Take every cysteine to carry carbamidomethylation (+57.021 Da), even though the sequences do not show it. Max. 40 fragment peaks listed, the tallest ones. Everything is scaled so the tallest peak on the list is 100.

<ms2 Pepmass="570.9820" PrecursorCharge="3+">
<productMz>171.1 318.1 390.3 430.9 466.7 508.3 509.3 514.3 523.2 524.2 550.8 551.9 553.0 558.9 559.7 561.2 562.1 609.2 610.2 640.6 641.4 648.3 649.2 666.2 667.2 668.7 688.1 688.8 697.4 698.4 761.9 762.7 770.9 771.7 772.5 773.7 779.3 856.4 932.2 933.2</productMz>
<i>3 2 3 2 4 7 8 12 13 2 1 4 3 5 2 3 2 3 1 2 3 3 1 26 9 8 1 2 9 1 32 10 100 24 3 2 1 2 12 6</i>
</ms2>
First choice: AVFLKEEDIGTFTIK
Assignment confidence: 99%
Close rivals: none in contention
Mods: none
Calculated mass: 1709.9240 Da
Error: +0.1 ppm
Share of listed intensity explained: 76%
Protein's organism: Ceratopteris richardii
Order not shown by the fragments: A1-V2, L4-D8, F12-K15
Ions assigned: 770.9 y13++, 761.9 y13-H2O++, 666.2 y6+, 523.2 b9++, 932.2 b8+, 514.3 b9-H2O++ or y13+++, 667.2 y6+ 13C, 697.4 y12++, 508.3 y4+, 933.2 b8+ 13C, 551.9 b10++, 466.7 b8++, 648.3 y6-H2O+, 390.3 y7++, 609.2 y5+, 171.1 b2+, 773.7 b14-H2O++, 318.1 b3+, 779.3 y7+, 610.2 y5+ 13C, 649.2 y6-H2O+ 13C

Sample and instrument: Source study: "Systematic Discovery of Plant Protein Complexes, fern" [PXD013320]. The sample material stems from Ceratopteris richardii. The sample: run type: fraction series; material: frond extract; extract: native extract, size exclusion chromatography. Digested with trypsin. Analysis was carried out on Orbitrap Fusion. Low-resolution MS/MS; allow 0.5 m/z on fragment masses.